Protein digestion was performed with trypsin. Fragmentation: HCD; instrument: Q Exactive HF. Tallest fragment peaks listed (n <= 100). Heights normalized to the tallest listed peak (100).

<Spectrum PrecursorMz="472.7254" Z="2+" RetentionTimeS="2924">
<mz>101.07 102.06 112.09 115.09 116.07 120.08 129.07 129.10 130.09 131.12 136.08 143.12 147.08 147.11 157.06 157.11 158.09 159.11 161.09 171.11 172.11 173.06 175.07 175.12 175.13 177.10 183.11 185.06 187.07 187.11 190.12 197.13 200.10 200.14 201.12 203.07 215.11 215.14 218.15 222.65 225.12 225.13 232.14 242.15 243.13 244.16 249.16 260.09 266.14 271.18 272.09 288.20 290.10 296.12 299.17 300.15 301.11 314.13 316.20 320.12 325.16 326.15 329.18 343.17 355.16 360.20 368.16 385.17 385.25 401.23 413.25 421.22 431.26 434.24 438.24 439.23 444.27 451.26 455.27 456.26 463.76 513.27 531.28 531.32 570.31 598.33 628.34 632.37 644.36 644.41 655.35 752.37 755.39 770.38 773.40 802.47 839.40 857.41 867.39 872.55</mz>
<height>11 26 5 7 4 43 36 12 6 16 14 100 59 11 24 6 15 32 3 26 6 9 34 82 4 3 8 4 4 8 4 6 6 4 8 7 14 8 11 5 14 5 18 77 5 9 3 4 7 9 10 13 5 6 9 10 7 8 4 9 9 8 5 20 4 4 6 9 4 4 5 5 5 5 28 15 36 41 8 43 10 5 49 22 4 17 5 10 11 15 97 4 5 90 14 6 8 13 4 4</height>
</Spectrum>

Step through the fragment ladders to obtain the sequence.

Since the precursor at m/z 472.7254 has charge 2+, its neutral mass is 943.436 Da.

y series, C-terminal residue first, counted from water plus a proton (19.018):
y1 175.12: +156.10 = R
y2 288.20: +113.08 = L/I
y3 451.26: +163.06 = Y
y4 598.33: +147.07 = F
y5 655.35: +57.02 = G
y6 770.38: +115.03 = D
y7 857.41: +87.03 = S
From the final y ion to the full peptide (MH+): 87.03 = S

From a start of one proton (1.007), the b ions read from the N-terminal end:
b2 175.07: +174.06 = a mass that would fit S + S
b3 290.10: +115.03 = D

The spectrum is assigned to SSDGFYIR, calculated mass 943.440 Da. Telling L from I takes more than these masses.

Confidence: 99%
Assigned peaks:
| m/z | ion |
|---|---|
| 112.09 | Imm-R-NH3 |
| 120.08 | Imm-F |
| 136.08 | Imm-Y |
| 147.08 | a2 |
| 157.06 | b2-H2O |
| 157.11 | y1-H2O |
| 158.09 | y1-NH3 |
| 175.07 | b2 |
| 175.12 | y1 |
| 260.09 | int SDG |
| 271.18 | y2-NH3 |
| 272.09 | b3-H2O |
| 288.20 | y2 |
| 290.10 | b3 |
| 320.12 | int DGF |
| 368.16 | int GFY |
| 434.24 | y3-NH3 |
| 451.26 | y3 |
| 598.33 | y4 |
| 655.35 | y5 |
| 752.37 | y6-H2O |
| 770.38 | y6 |
| 839.40 | y7-H2O |
| 857.41 | y7 |
Probably co-isolated: GLELPSEAK (2+, m/z 472.26): y1 147.11, b2 171.11, y2 218.15, b3 300.15, y5 531.28, y6 644.36, y7 773.40